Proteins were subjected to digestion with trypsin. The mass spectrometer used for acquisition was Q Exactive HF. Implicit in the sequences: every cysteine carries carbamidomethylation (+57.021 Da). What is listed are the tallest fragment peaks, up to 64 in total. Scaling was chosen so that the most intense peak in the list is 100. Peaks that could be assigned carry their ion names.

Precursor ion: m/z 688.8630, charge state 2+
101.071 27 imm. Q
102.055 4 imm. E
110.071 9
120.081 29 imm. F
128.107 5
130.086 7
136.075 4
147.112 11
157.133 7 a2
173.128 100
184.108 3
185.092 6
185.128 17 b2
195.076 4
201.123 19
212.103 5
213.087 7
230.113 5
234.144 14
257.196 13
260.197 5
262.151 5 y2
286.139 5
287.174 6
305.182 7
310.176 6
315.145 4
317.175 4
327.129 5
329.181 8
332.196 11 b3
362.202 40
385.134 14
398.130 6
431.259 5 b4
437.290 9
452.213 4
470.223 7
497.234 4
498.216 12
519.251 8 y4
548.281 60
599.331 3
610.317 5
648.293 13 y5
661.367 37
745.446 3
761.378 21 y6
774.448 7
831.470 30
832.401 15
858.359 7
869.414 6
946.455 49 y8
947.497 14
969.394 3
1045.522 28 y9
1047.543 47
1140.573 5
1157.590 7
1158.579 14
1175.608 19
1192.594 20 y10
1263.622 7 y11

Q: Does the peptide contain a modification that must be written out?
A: No, there is none to report.

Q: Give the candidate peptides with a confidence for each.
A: IAFVNALEQESR (0.99)
Apparently also in the isolation window: SIQTDGLLWGASK/2 at m/z 688.36, with 147.112: y1, 201.123: b2, 234.144: y2, 305.182: y3, 329.181: b3, 362.202: y4, 548.281: y5, 661.367: y6, 774.448: y7, 831.470: y8, 1047.543: y10, 1175.608: y11